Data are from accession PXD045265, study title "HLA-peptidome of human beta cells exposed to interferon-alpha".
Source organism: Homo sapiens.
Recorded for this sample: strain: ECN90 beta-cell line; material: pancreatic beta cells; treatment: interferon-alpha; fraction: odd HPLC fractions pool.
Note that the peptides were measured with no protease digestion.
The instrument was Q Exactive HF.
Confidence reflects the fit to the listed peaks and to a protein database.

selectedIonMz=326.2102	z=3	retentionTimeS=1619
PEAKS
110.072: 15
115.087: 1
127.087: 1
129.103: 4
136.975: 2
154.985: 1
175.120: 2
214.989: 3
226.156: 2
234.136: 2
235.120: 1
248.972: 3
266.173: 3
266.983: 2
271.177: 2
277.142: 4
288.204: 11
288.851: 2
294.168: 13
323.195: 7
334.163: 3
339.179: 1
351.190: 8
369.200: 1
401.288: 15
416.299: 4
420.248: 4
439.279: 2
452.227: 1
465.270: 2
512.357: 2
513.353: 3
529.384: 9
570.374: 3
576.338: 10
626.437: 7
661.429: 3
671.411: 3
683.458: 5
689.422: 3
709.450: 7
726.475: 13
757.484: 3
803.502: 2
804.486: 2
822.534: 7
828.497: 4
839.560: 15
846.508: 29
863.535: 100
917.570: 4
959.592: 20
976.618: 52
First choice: HRGPKIRL (firm)
Chemical formula: C43H77N17O9 | Precursor error: -0.3 ppm | Explained intensity: 47% | Bond coverage: 6 of 7 | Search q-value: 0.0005 | Protein match: RNA-binding protein 28 (RBM28, Q9NW13) | Protein positions: 676-683 | Neutral mass: 975.609 Da | Order not fixed by the main ion series: R7-L8
Peak assignments: 110.07 is imm H, 266.17 is a2, 271.18 is y2-NH3, 277.14 is b2-NH3, 288.20 is y2, 294.17 is b2, 323.20 is a3, 334.16 is b3-NH3, 351.19 is b3, 401.29 is y3, 439.28 is internal-RGPK, 512.36 is y4-NH3, 529.38 is y4, 576.34 is b5, 626.44 is y5, 661.43 is a6, 671.41 is b6-H2O, 683.46 is y6, 689.42 is b6, 822.53 is y7-NH3, 828.50 is b7-NH3, 839.56 is y7, 976.62 is prec